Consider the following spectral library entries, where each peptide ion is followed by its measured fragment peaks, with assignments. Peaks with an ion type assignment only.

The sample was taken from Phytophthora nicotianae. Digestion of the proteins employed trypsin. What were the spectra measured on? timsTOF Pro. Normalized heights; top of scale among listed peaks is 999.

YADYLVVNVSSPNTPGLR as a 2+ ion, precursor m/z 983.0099
442.2770	151	y4
463.2180	34	internal ADYL
513.1950	56	b4
598.2890	64	a5
626.2830	132	b5
725.3490	272	b6
754.4200	296	y7
824.4180	194	b7
841.4560	191	y8
928.4890	326	y9
938.4720	45	b8
1019.5260	35	b9-H2O
1027.5590	132	y10
1037.5270	77	b9
1124.5861	59	y11-NH3
1141.5909	141	y11
1194.5740	35	b11-NH3
1240.6620	181	y12
1339.7480	45	y13
1965.0081	999	prec
Match confidence: confident, 99%

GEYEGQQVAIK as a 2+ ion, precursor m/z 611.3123
331.2350	34	y3
430.3040	57	y4
479.1800	64	b4
541.3370	21	y5-NH3
558.3650	82	y5
602.3030	72	prec-H2O²⁺
646.2580	29	b6-H2O
664.2640	31	b6
669.4030	29	y6-NH3
686.4180	82	y6
726.4210	62	y7-NH3
743.4430	999	y7
774.3100	16	b7-H2O
792.3160	18	b7
854.4740	71	y8-H2O
872.4880	539	y8
962.4240	43	b9
1035.5530	632	y9
Match confidence: confident, 99%